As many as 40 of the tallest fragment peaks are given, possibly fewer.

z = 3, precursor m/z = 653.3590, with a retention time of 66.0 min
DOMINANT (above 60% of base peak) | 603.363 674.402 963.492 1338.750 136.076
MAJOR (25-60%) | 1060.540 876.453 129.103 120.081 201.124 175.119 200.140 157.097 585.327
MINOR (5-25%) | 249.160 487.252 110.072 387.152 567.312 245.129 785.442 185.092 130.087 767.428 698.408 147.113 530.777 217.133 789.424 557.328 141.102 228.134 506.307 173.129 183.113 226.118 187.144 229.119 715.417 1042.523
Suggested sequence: DLDKIISIPSSDAPFIAR, probability 99%
Chemical formula: C88H144N22O28
Calculated monoisotopic mass: 1957.0520 Da
Explained intensity: 66%
Source protein: Tetratricopeptide repeat protein (FUT82_04095, A0A0B7GWY1)
Neutral mass: 1957.055 Da
Residues whose order the peaks leave open: D1-L2, D3-I5, F15-A17
Ion assignments: 120.081: immonium F | 157.097: internal-PS-CO | 175.119: y1 | 185.092: internal-PS | 201.124: a2 | 217.133: internal-PF-CO | 229.119: b2 | 245.129: internal-PF | 387.152: internal-PSSD | 506.307: y4 | 530.777: y10(2+) | 557.328: a5 | 567.312: b5-H2O | 585.327: b5 | 603.363: y5 | 674.402: y6 | 698.408: b6 | 767.428: b7-H2O | 785.442: b7 | 789.424: y7 | 876.453: y8 | 963.492: y9 | 1042.523: y10-H2O | 1060.540: y10

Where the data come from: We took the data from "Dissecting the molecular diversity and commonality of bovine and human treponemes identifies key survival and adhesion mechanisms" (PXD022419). Experimental condition: material: cell pellet. Digestion enzyme: trypsin. Instrument | Q Exactive.